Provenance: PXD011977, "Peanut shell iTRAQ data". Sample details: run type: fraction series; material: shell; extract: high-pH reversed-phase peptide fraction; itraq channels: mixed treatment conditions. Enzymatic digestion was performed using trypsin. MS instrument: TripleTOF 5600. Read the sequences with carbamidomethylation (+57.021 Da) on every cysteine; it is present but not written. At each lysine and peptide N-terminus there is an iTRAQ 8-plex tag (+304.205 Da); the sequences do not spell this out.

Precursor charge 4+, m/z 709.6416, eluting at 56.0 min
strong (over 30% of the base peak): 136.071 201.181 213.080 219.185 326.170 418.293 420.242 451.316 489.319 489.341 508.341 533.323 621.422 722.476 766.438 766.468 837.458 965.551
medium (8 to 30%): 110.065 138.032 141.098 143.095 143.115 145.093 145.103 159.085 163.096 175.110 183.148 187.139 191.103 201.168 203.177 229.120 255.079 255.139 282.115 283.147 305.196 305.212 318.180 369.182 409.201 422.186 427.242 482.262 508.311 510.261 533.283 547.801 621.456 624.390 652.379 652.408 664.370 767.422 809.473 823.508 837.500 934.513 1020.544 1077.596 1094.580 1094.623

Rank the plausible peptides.
LAYGGAQEYFGILPDLTTLGK (confidence 0.99)

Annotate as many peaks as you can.
418.293: b1, 508.341: y2, 451.316: y1, 489.341: b2, 766.438: b5, 722.476: y4, 326.170: int. LPD, 965.551: b7, 621.422: y3, 652.408: b3, 1094.580: b8, 318.180: int. FGI, 305.212: whole tag, 624.390: a3, 823.508: y5